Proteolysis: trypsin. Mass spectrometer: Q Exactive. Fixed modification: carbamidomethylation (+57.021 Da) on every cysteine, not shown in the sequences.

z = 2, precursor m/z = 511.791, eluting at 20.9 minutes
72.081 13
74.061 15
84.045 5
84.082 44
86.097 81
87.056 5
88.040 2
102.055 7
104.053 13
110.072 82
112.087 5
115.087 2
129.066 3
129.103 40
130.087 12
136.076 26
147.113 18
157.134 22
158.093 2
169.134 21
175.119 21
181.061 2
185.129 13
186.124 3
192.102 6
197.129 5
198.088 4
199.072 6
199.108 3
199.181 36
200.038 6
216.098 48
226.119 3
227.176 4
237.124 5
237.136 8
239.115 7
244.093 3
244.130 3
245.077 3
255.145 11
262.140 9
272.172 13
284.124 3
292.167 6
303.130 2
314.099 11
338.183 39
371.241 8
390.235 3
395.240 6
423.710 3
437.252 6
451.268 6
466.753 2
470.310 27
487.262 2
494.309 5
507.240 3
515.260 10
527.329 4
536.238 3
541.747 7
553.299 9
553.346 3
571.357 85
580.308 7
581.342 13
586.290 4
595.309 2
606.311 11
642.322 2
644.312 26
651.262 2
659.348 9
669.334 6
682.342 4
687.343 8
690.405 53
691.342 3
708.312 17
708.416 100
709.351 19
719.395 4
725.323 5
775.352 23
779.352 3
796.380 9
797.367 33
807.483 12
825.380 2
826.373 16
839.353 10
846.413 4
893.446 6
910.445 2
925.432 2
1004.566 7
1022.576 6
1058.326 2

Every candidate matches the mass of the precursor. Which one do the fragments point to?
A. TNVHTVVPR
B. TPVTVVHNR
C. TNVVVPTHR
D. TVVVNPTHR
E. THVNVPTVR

Which one? A, TNVHTVVPR.

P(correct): 99%
Fragment assignments: 708.416 y6, 571.357 y5, 110.072 immonium H, 690.405 y6-H2O, 216.098 b2, 338.183 internal VHT, 470.310 y4, 175.119 y1, 74.061 a1, 272.172 y2, 72.081 immonium V, 807.483 y7, 255.145 y2-NH3, 371.241 y3, 1022.576 precursor, 437.252 internal VHTV, 395.240 y7-H2O^2+, 199.072 b2-NH3, 112.087 immonium R-NH3, 87.056 immonium N, 198.088 b2-H2O, 553.346 y5-H2O, 158.093 y1-NH3
Likely interfering peptide: RAGTEATHEEYLR (3+, m/z 511.59): 451.268 y3, 515.260 b5, 580.308 y4, 687.343 b7, 709.351 y5, 846.413 y6